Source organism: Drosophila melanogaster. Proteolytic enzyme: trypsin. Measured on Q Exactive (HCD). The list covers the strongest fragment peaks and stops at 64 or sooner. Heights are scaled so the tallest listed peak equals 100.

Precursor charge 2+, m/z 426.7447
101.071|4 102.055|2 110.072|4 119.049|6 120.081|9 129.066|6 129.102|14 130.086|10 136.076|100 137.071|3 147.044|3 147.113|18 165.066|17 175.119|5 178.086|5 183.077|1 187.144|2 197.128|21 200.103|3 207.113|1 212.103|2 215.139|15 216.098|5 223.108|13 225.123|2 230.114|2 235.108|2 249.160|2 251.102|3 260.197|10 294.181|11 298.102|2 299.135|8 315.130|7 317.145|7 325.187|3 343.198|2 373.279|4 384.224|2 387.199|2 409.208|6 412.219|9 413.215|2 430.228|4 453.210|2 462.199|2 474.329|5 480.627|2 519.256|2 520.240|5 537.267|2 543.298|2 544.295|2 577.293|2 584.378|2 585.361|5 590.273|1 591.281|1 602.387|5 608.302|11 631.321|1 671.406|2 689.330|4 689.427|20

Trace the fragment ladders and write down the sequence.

Since the precursor at m/z 426.7447 has charge 2+, its neutral mass is 851.475 Da.

The y-ion series, read from the C-terminus, with a start of 19.018 (water plus a proton):
y1 147.113: +128.095 = K
y2 260.197: +113.084 = L/I
y3 373.279: +113.082 = L/I
y4 474.329: +101.050 = T
y5 602.387: +128.058 = Q
The gap from the last y ion to the whole peptide (MH+) is 250.10, which corresponds to possibly C + F, or S + Y (order not shown)

Sequence with mass gaps: (250.10 Da)QTLLK. Each L may be isoleucine.

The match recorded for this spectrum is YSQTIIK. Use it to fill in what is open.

250.10 Da is YS, whose residues add up to 250.095.
Total: 851.475 Da calculated, 851.475 Da from the precursor.

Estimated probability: 99%
Annotated peaks:
101.071: immonium Q
129.102: y1-H2O
130.086: y1-NH3
136.076: immonium Y
147.113: y1
187.144: internal-TI-CO
197.128: internal-TI-H2O
212.103: internal-QT-H2O
215.139: internal-TI
216.098: internal-SQ
223.108: a2
230.114: internal-QT
251.102: b2
260.197: y2
299.135: internal-SQT-H2O
317.145: internal-SQT
325.187: internal-QTI-H2O
343.198: internal-QTI
373.279: y3
430.228: internal-SQTI
462.199: b4-H2O
474.329: y4
584.378: y5-H2O
585.361: y5-NH3
602.387: y5
671.406: y6-H2O